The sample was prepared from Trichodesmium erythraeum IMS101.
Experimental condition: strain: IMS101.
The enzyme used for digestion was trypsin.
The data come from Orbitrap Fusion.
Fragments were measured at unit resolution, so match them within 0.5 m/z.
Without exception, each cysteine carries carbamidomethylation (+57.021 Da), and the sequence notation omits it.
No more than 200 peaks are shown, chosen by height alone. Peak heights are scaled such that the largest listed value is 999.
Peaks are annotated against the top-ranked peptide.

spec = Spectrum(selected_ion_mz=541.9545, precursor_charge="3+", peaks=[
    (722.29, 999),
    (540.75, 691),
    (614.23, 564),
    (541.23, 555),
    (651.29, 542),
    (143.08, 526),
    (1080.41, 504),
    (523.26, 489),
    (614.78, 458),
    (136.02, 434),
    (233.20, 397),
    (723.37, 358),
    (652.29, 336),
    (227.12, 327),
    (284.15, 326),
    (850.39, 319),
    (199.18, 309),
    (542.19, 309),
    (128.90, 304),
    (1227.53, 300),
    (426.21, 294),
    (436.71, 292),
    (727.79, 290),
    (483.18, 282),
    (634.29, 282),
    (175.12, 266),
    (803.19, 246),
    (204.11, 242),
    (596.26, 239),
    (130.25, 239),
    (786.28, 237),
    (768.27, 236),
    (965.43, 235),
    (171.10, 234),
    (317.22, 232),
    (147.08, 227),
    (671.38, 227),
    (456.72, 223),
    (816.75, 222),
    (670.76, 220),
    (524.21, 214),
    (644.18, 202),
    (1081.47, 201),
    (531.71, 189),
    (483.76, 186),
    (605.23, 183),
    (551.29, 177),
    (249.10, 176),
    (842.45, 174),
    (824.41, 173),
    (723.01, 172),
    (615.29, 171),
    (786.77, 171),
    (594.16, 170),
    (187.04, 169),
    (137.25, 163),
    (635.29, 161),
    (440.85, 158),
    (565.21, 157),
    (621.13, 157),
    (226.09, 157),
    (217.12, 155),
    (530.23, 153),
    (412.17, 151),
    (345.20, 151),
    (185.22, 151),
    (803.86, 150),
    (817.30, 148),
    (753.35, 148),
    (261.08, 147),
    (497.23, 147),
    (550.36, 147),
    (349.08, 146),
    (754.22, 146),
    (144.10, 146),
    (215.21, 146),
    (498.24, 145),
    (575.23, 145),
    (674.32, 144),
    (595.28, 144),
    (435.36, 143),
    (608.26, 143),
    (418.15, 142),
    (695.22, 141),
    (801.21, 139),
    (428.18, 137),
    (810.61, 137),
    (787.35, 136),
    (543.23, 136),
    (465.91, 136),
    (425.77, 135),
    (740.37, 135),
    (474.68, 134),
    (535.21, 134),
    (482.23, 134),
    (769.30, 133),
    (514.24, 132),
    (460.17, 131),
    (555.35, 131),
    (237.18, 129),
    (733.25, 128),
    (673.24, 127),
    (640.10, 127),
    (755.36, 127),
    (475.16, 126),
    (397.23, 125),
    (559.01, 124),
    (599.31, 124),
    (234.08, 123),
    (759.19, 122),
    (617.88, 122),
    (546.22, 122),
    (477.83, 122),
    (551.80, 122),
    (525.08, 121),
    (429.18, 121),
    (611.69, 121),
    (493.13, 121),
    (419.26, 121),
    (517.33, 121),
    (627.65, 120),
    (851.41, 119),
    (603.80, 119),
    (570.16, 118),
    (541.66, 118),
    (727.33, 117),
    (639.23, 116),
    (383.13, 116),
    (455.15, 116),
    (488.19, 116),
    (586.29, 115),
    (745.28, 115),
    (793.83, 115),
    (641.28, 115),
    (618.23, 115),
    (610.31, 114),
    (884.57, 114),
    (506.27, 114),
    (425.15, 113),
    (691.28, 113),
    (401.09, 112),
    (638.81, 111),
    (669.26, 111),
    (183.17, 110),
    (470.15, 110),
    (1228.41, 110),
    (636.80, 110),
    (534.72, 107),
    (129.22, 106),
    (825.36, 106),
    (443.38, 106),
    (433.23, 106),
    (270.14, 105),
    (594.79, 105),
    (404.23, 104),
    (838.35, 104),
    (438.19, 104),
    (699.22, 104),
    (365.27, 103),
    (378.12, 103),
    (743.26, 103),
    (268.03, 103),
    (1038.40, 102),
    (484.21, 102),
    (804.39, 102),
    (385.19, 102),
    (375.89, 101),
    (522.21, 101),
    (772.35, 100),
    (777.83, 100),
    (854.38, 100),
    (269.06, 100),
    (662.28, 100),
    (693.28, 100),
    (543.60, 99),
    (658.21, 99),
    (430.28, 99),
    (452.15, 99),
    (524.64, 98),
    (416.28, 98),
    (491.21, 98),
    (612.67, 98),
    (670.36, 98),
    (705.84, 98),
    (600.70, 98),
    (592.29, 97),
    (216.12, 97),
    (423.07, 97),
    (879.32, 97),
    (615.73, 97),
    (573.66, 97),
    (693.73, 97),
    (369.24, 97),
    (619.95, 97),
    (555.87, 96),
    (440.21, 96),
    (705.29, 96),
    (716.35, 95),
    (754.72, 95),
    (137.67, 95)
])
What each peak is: 175.12 (y_1); 523.26 (y_4); 651.29 (y_5); 722.29 (y_6); 850.39 (y_7); 425.77 (y_7^2); 965.43 (y_8); 483.18 (y_8^2); 1080.41 (y_9); 1227.53 (y_10); 614.23 (y_10^2); 670.76 (y_11^2); 727.33 (y_12^2); 171.10 (b_2); 284.15 (b_3); 397.23 (b_4); 551.29 (b_10^2); 143.08 (a_2); 136.02 (Y immonium); 524.21 (y_4 13C); 851.41 (y_7 13C); 1081.47 (y_9 13C); 1228.41 (y_10 13C)
Proposed sequence: AVILFN(+0.98)DKAQGYQR
ID confidence: 0.98
Not ruled out: n/a
Elemental formula: C73H114N20O22
Theoretical neutral mass: 1622.8417 Da
Bonds covered: 10 of 13
Organism: Trichodesmium erythraeum
Neutral mass: 1622.842 Da
Order not fixed by the main ion series: A1-V2, G11-Q13